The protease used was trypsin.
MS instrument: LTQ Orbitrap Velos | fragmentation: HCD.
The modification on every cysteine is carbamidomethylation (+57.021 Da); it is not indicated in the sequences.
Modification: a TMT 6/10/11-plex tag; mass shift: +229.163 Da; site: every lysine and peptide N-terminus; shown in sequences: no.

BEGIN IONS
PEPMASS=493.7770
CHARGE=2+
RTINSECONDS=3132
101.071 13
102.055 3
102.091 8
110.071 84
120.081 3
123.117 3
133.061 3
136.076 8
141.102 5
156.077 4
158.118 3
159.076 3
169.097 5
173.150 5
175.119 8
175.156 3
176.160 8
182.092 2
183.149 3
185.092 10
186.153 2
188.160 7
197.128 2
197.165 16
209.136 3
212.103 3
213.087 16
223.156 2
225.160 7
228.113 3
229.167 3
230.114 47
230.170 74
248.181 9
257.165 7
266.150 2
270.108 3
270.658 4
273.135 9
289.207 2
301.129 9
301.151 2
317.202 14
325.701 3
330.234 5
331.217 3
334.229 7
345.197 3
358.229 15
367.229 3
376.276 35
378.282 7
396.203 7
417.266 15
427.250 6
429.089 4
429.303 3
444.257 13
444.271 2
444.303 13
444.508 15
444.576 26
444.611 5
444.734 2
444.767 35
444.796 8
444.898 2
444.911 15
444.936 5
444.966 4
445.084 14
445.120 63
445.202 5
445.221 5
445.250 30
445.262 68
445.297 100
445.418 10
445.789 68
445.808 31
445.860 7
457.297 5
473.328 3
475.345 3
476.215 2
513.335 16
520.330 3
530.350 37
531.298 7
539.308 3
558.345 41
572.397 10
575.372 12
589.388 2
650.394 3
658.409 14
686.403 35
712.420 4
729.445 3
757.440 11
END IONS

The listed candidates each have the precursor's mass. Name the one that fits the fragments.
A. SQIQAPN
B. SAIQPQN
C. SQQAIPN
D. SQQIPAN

Best fit: A

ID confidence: 0.95
Fragment assignments: 101.071 Q immonium | 133.061 y1+ | 212.103 y2-H2O+ | 213.087 y2-NH3+ | 230.114 y2+ | 230.170 tag ion | 289.207 a1+ | 301.151 y3+ | 317.202 b1+ | 417.266 a2+ | 427.250 b2-H2O+ | 445.262 b2+ | 530.350 a3+ | 558.345 b3+ | 658.409 a4+ | 686.403 b4+ | 729.445 a5+ | 757.440 b5+